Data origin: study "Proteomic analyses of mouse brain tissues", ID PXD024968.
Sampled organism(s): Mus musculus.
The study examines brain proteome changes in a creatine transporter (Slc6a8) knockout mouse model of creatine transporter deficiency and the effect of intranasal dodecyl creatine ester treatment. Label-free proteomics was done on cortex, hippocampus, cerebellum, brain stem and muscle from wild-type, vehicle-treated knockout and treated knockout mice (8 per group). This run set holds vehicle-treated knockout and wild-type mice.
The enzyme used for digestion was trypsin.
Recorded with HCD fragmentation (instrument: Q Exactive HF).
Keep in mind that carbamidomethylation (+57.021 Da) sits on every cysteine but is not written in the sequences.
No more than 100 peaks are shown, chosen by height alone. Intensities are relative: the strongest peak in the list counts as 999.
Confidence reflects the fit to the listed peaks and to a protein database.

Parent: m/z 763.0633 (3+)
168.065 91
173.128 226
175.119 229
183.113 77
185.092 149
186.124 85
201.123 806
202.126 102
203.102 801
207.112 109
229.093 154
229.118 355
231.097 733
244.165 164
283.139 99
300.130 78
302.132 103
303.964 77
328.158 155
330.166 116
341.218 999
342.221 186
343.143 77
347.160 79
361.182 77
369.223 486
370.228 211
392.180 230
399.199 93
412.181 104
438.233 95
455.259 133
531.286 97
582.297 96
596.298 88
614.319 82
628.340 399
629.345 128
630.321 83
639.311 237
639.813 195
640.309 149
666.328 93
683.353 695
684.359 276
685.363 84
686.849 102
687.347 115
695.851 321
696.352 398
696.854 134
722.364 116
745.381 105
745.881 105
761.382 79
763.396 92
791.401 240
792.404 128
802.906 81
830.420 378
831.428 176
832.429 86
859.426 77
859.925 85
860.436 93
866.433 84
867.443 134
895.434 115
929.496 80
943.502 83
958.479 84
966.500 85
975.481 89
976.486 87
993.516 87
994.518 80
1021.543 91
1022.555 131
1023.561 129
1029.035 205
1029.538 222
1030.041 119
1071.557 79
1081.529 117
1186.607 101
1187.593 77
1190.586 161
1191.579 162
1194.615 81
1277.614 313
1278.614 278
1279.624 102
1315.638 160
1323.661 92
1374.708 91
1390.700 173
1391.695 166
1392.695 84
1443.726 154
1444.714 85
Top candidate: TEAGATLTVKEDQIFPMNPPK
Assignment confidence: fairly high
Formula: C101H163N25O33S; Monoisotopic mass: 2286.1566 Da; Error: +5.0 ppm; Bonds covered: 13 of 20; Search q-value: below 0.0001; Protein: Myosin-2 (Myh2, G3UW82); Location: 64-84
What each peak is:
| m/z | ion |
|---|---|
| 203.102 | a2 |
| 231.097 | b2 |
| 244.165 | y2 |
| 302.132 | b3 |
| 341.218 | y3 |
| 342.221 | y3 isotope |
| 343.143 | int PMN |
| 412.181 | b5-H2O |
| 438.233 | y4-NH3 |
| 455.259 | y4 |
| 666.328 | y6-NH3 |
| 683.353 | y6 |
| 684.359 | y6 isotope |
| 685.363 | y6 2nd isotope |
| 722.364 | y12++ |
| 745.381 | b8 |
| 802.906 | b15++ |
| 830.420 | y7 |
| 831.428 | y7 isotope |
| 832.429 | y7 2nd isotope |
| 929.496 | y16++ |
| 943.502 | y8 |
| 993.516 | y18++ |
| 1029.035 | y19++ |
| 1029.538 | y19++ isotope |
| 1030.041 | y19++ 2nd isotope |
| 1071.557 | y9 |
| 1315.638 | y11 |
| 1443.726 | y12 |